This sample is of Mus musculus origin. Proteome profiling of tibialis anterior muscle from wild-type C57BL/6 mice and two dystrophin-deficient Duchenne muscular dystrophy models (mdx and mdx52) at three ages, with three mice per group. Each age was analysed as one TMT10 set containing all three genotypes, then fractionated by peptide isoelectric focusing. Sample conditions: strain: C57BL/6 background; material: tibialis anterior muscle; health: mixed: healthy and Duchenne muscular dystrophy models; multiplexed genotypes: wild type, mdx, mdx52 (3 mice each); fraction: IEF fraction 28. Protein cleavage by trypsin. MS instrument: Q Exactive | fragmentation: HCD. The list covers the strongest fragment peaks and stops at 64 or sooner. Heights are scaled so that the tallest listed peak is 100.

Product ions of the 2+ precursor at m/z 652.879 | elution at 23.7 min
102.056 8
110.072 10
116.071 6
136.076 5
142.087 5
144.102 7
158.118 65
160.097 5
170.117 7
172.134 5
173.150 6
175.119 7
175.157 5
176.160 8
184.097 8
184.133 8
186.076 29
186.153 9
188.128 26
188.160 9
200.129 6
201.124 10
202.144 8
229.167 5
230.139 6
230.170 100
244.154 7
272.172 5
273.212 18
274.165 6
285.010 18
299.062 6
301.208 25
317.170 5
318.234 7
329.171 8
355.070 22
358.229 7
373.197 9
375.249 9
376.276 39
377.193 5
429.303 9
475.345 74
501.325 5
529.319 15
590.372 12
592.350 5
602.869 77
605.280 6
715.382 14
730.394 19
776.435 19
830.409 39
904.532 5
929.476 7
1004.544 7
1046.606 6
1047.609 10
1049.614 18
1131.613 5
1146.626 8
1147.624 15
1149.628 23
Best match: [TMT6plex]-AK[Succinyl]GEDVK[TMT6plex]
Probability correct: 90%
Runners-up: nothing close
Mods: a TMT 6/10/11-plex tag on the N-terminus, succinylation on K2 and a TMT 6/10/11-plex tag on K7
Elemental formula: C51[13C]8H99N11[15N]2O19
Monoisotopic mass: 1303.7389 Da
Share of listed intensity explained: 40%
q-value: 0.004
Identified fragments:
102.056 8 immonium E
110.072 10 ?
116.071 6 ?
136.076 5 ?
142.087 5 ?
144.102 7 ?
158.118 65 ?
160.097 5 ?
170.117 7 ?
172.134 5 ?
173.150 6 ?
175.119 7 ?
175.157 5 ?
176.160 8 ?
184.097 8 ?
184.133 8 ?
186.076 29 ?
186.153 9 ?
188.128 26 ?
188.160 9 ?
200.129 6 ?
201.124 10 ?
202.144 8 ?
229.167 5 ?
230.139 6 ?
230.170 100 cleaved tag
244.154 7 ?
272.172 5 ?
273.212 18 a1
274.165 6 ?
285.010 18 ?
299.062 6 ?
301.208 25 b1
317.170 5 ?
318.234 7 ?
329.171 8 ?
355.070 22 ?
358.229 7 ?
373.197 9 ?
375.249 9 ?
376.276 39 y1
377.193 5 ?
429.303 9 ?
475.345 74 y2
501.325 5 a2
529.319 15 b2
590.372 12 y3
592.350 5 ?
602.869 77 ?
605.280 6 ?
715.382 14 b4
730.394 19 ?
776.435 19 y5
830.409 39 b5
904.532 5 ?
929.476 7 b6
1004.544 7 y6
1046.606 6 ?
1047.609 10 ?
1049.614 18 ?
1131.613 5 ?
1146.626 8 ?
1147.624 15 ?
1149.628 23 ?